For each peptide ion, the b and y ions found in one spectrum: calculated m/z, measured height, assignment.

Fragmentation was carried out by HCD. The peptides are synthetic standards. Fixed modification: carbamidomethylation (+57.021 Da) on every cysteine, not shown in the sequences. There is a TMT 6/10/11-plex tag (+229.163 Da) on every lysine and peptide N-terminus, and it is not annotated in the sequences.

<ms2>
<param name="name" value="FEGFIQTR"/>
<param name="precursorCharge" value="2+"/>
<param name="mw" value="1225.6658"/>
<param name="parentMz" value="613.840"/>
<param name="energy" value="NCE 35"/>
<mz>175.12 276.17 377.24 404.23 506.28 517.31 563.30 664.38 710.37 721.40 823.46 850.44 951.51 1052.56</mz>
<I>859 130 270 80 320 70 350 50 999 400 460 230 200 130</I>
<ion>"y1" "y2" "b1" "y3" "b2" "y4" "b3" "y5" "b4" "y6" "b5" "y7" "b6" "b7"</ion>
</ms2>

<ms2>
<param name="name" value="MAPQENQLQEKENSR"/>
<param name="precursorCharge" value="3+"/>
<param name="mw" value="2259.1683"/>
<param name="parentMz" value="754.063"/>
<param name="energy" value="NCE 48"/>
<mz>175.12 262.15 361.21 376.19 431.75 432.25 505.24 529.30 657.36 786.40 862.49 900.44 991.54 1028.50 1119.60 1232.68</mz>
<I>210 100 909 160 30 999 60 50 150 70 40 50 20 20 20 10</I>
<ion>"y1" "y2" "b1" "y3" "y5²⁺" "b2" "y4" "b3" "b4" "b5" "y5" "b6" "y6" "b7" "y7" "y8"</ion>
</ms2>

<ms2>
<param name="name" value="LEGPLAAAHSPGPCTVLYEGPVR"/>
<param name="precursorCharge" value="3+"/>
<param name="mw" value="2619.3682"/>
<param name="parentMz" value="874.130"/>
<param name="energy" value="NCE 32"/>
<mz>175.12 343.25 371.24 428.26 472.30 529.32 545.32 557.30 588.83 626.37 637.36 645.83 665.87 674.34 720.37 722.87 739.46 766.38 810.49 833.45 834.91 844.93 881.53 894.47 932.52 951.01 952.57 1032.54 1033.57 1075.05 1089.63 1097.06 1139.57 1176.66 1193.60 1223.64 1290.65 1347.67 1444.73 1531.76 1668.82</mz>
<I>60 80 20 230 100 60 400 60 769 20 70 110 100 20 130 599 130 160 250 160 80 20 350 50 100 50 869 30 80 20 190 40 20 190 50 40 140 190 999 240 30</I>
<ion>"y1" "b1" "y3" "y4" "b2" "b3" "b9²⁺" "y5" "b10²⁺" "b4" "b11²⁺" "y11²⁺" "b12²⁺" "y12²⁺" "y6" "y13²⁺" "b5" "y14²⁺" "b6" "y7" "y15²⁺" "b15²⁺" "b7" "b16²⁺" "y8" "b17²⁺" "b8" "b18²⁺" "y9" "y21²⁺" "b9" "b19²⁺" "y22²⁺" "b10" "y10" "b22²⁺" "y11" "y12" "y13" "y14" "y15"</ion>
</ms2>

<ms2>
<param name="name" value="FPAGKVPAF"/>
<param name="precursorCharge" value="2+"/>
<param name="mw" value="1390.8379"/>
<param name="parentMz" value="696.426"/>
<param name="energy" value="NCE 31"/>
<mz>334.18 377.24 433.24 474.29 480.31 508.31 529.84 545.33 578.37 602.35 613.89 790.50 847.52 918.56 959.61 1015.61 1058.68</mz>
<I>110 689 20 20 170 160 629 40 20 10 220 20 80 50 70 999 100</I>
<ion>"y3" "b1" "y4" "b2" "b5²⁺" "y8²⁺" "b6²⁺" "b3" "b7²⁺" "b4" "b8²⁺" "y5" "y6" "y7" "b5" "y8" "b6"</ion>
</ms2>

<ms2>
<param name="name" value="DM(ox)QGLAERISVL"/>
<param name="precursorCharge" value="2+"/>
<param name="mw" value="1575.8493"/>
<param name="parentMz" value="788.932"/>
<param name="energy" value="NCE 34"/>
<mz>132.10 231.17 318.20 345.20 492.23 573.79 587.39 620.29 630.33 673.85 716.43 723.38 787.47 790.40 861.43 900.55 957.57 990.48 1085.63 1232.67</mz>
<I>33 133 150 999 100 300 433 67 33 216 83 266 216 250 183 100 300 100 216 83</I>
<ion>"y1" "y2" "y3" "b1" "b2" "b8²⁺" "y5" "b3" "b9²⁺" "b10²⁺" "y6" "b11²⁺" "y7" "b5" "b6" "y8" "y9" "b7" "y10" "y11"</ion>
</ms2>

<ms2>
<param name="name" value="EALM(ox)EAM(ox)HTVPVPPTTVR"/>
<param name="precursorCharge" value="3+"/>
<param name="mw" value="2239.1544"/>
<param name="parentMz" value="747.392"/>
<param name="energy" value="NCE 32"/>
<mz>175.12 335.70 359.21 430.25 543.33 587.78 602.35 638.30 670.39 687.83 690.37 769.46 785.89 819.41 866.51 890.45 965.58 1037.48 1066.63 1203.68</mz>
<I>40 30 20 10 30 120 30 220 180 110 20 30 30 40 999 50 150 60 100 20</I>
<ion>"y1" "y6²⁺" "b1" "b2" "b3" "b8²⁺" "y11²⁺" "b9²⁺" "y6" "b10²⁺" "b4" "y7" "b12²⁺" "b5" "y8" "b6" "y9" "b7" "y10" "y11"</ion>
</ms2>

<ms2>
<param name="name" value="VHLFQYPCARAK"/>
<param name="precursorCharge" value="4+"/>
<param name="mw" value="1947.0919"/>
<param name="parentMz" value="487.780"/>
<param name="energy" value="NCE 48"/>
<mz>233.65 290.19 302.21 311.18 329.24 337.73 363.73 376.28 417.74 447.31 466.30 547.80 579.38 611.83 685.37 726.45 931.53</mz>
<I>160 50 20 10 879 30 10 330 40 150 999 60 140 20 20 30 50</I>
<ion>"b2²⁺" "b3²⁺" "y3²⁺" "y6³⁺" "b1" "y4²⁺" "b4²⁺" "y1" "y5²⁺" "y2" "b2" "y7²⁺" "b3" "y8²⁺" "y9²⁺" "b4" "y6"</ion>
</ms2>

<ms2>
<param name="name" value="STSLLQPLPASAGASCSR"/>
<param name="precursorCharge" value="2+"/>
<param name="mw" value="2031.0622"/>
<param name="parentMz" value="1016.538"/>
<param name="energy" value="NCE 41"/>
<mz>175.12 262.15 317.20 418.25 422.18 482.22 505.28 509.21 580.25 618.37 637.27 708.31 731.45 795.34 859.51 866.38 956.56 963.43 1069.65 1076.52 1173.57 1301.63 1414.71 1614.83</mz>
<I>170 80 290 310 60 10 999 70 30 999 80 70 529 80 380 50 30 370 30 40 450 60 50 10</I>
<ion>"y1" "y2" "b1" "b2" "y3" "y10²⁺" "b3" "y4" "y5" "b4" "y6" "y7" "b5" "y8" "b6" "y9" "b7" "y10" "b8" "y11" "y12" "y13" "y14" "y16"</ion>
</ms2>

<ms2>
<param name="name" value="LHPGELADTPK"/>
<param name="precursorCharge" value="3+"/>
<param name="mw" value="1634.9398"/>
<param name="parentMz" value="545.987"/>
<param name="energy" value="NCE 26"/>
<mz>237.17 287.69 289.19 317.70 343.25 376.28 382.22 438.76 473.33 474.28 480.31 531.79 574.38 578.82 582.32 634.39 689.40 760.44 763.43 873.52 876.51 947.55 1002.57 1062.58 1163.63</mz>
<I>200 60 10 80 40 90 619 669 999 430 519 749 280 230 390 20 380 230 70 50 30 30 10 30 20</I>
<ion>"y2²⁺" "y3²⁺" "b3²⁺" "b4²⁺" "b1" "y1" "b5²⁺" "b6²⁺" "y2" "b7²⁺" "b2" "b8²⁺" "y3" "y9²⁺" "b9²⁺" "b4" "y4" "y5" "b5" "y6" "b6" "b7" "y7" "b8" "b9"</ion>
</ms2>

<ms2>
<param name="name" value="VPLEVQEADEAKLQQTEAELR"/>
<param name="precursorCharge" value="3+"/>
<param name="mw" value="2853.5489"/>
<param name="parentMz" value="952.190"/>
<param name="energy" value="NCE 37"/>
<mz>175.12 288.20 329.24 417.25 426.29 488.28 539.38 617.33 668.42 718.37 722.92 758.44 767.49 822.96 846.43 880.47 884.50 895.55 915.99 941.04 974.49 980.51 1005.07 1024.59 1044.54 1087.57 1094.08 1158.60 1184.14 1210.65 1215.14 1263.67 1284.18 1339.69 1340.73</mz>
<I>190 290 999 20 20 110 40 30 120 40 30 70 50 180 40 20 40 20 50 20 50 30 10 20 30 60 50 30 10 30 20 260 20 10 20</I>
<ion>"y1" "y2" "b1" "y3" "b2" "y4" "b3" "y5" "b4" "y6" "y10²⁺" "y11²⁺" "b5" "y12²⁺" "y7" "y13²⁺" "b12²⁺" "b6" "y14²⁺" "b13²⁺" "y8" "y15²⁺" "b14²⁺" "b7" "y16²⁺" "y9" "y17²⁺" "y18²⁺" "b17²⁺" "b9" "y19²⁺" "y20²⁺" "b19²⁺" "b10" "b20²⁺"</ion>
</ms2>

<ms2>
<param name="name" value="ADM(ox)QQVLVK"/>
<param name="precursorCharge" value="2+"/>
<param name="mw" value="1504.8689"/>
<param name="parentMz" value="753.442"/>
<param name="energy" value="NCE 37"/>
<mz>301.21 344.25 376.28 416.23 475.34 563.27 588.43 687.50 691.33 815.56 819.39 918.46 943.61 1031.54 1090.65 1130.61</mz>
<I>260 100 999 979 599 60 669 330 90 210 170 150 180 120 50 110</I>
<ion>"b1" "y4²⁺" "y1" "b2" "y2" "b3" "y3" "y4" "b4" "y5" "b5" "b6" "y6" "b7" "y7" "b8"</ion>
</ms2>

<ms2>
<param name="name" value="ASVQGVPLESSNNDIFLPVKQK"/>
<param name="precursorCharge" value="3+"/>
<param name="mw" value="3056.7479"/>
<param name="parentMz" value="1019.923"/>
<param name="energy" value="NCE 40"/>
<mz>301.21 376.28 388.24 431.30 487.31 504.33 529.36 585.90 615.37 659.44 672.39 715.98 771.46 861.59 868.51 960.66 981.59 1057.71 1110.64 1170.80 1197.67 1317.87 1398.74 1430.95 1545.98 1627.81</mz>
<I>140 130 270 20 250 160 210 60 350 20 999 30 959 190 20 60 80 609 80 110 30 100 10 30 10 30</I>
<ion>"b1" "y1" "b2" "y3²⁺" "b3" "y2" "y5²⁺" "y6²⁺" "b4" "y7²⁺" "b5" "y8²⁺" "b6" "y3" "b7" "y4" "b8" "y5" "b9" "y6" "b10" "y7" "b12" "y8" "y9" "b14"</ion>
</ms2>